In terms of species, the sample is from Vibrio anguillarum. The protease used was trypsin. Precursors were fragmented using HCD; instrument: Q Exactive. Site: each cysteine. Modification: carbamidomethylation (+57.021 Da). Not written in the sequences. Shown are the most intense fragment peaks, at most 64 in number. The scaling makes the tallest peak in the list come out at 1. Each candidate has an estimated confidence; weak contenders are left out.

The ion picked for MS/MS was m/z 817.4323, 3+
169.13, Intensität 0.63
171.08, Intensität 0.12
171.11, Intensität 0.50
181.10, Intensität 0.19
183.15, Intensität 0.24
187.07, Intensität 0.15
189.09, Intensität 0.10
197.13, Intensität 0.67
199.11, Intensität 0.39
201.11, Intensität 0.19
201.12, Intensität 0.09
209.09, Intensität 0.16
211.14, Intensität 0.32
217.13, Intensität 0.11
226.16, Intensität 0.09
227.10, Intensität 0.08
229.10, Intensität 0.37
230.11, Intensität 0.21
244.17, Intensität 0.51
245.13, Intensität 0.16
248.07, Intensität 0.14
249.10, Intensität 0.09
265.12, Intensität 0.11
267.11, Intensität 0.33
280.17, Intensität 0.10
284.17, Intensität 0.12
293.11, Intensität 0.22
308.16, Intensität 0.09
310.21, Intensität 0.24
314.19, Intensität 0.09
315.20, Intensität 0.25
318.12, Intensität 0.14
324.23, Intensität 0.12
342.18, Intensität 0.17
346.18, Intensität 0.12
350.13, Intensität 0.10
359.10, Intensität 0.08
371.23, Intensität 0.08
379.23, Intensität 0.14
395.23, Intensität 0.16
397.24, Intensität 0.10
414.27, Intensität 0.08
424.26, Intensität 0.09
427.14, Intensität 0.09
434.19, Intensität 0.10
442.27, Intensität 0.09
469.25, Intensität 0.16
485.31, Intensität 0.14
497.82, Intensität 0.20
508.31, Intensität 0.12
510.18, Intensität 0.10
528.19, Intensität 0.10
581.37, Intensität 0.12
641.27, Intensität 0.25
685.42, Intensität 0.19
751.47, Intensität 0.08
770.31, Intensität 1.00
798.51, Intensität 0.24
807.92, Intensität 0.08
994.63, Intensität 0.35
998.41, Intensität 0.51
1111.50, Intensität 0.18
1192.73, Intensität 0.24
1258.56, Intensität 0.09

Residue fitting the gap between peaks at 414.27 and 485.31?
The spacing comes out at 71.04. That corresponds to alanine (A), residue mass 71.04.

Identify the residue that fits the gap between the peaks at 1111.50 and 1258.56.
The spacing comes out at 147.06. That corresponds to phenylalanine (F), residue mass 147.07.

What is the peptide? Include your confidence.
{"HECTLEPMIFPTPVISIAVAPK": "99%"}

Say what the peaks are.
int(PV-CO): 169.13
int(AV): 171.11
int(PT-H2O): 181.10
int(PV): 197.13
int(PT): 199.11
int(PM-CO): 201.11
int(IS): 201.12
int(EP-H2O): 209.09
int(FP-CO): 217.13
y2-H2O+: 226.16
int(EP): 227.10
int(PM): 229.10
y2+: 244.17
int(FP): 245.13
b2-H2O+: 249.10
b2+: 267.11
int(PVI): 310.21
y3+: 315.20
int(PMI): 342.18
int(FPT): 346.18
int(SIAV): 371.23
int(PTPV): 395.23
y4-NH3+: 397.24
y4+: 414.27
b3+: 427.14
b7++: 434.19
y5+: 485.31
y10++: 497.82
int(PTPVI): 508.31
b4-H2O+: 510.18
b4+: 528.19
y6-NH3+: 581.37
b5+: 641.27
y7+: 685.42
b6+: 770.31
y8+: 798.51
y10+: 994.63
b8+: 998.41
b9+: 1111.50
y12+: 1192.73
b10+: 1258.56

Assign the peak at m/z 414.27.
The ion y4+ gives the peak at m/z 414.27; it corresponds to the last 4 residues (VAPK), charge 1+.

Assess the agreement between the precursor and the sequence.
Calc. m/z 817.4323, error +0.1 ppm.

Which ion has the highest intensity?
The ion b6+ gives the peak at m/z 770.31; it corresponds to the first 6 residues (HECTLE), charge 1+.

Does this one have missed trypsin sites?
It has none.